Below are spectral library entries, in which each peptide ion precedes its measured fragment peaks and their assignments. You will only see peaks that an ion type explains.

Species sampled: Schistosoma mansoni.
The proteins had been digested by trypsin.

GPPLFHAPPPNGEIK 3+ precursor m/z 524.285
> 110.071 56 = imm. H
> 120.081 55 = imm. F
> 127.087 66 = a2
> 129.102 51 = y1-H2O
> 130.086 18 = y1-NH3
> 147.113 23 = y1
> 155.081 25 = b2
> 209.103 7 = internal-HA
> 211.144 8 = internal-PL
> 260.197 8 = y2
> 356.173 7 = internal-FHA
> 566.308 16 = internal-PLFHA
> 592.273 7 = internal-PPPNGE
> 657.357 17 = y6
> 754.409 44 = y7
> 851.462 100 = y8
> 922.497 17 = y9
Estimated confidence: 99%

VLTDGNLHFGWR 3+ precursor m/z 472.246
> 110.072 34 = imm. H
> 172.072 6 = internal-GN
> 175.119 18 = y1
> 185.165 74 = a2
> 189.087 7 = internal-TD-CO
> 213.160 16 = b2
> 217.082 10 = internal-TD
> 257.140 3 = internal-HF-CO
> 274.103 5 = internal-TDG
> 285.135 6 = internal-HF
> 287.099 8 = internal-DGN
> 361.199 2 = y2
> 388.147 9 = internal-TDGN
> 418.220 37 = y3
> 548.261 5 = y4-NH3
> 565.289 100 = y4
> 702.347 94 = y5
> 815.430 32 = y6
> 929.474 4 = y7
> 986.495 30 = y8
> 1101.520 13 = y9
Estimated confidence: 99%

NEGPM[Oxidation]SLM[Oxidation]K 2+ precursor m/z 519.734
> 84.045 15 = imm. E-H2O
> 84.081 34 = imm. K-NH3
> 86.097 100 = imm. L/I
> 87.056 19 = a1
> 102.055 29 = imm. E
> 129.102 38 = y1-H2O
> 147.113 12 = y1
> 216.098 37 = a2
> 226.082 17 = b2-H2O
> 244.093 21 = b2
> 294.149 16 = y2
> 494.264 15 = y4
> 674.356 13 = y6-CH4SO
> 731.377 51 = y7-CH4SO
> 738.351 18 = y6
> 795.374 30 = y7
Estimated confidence: 99%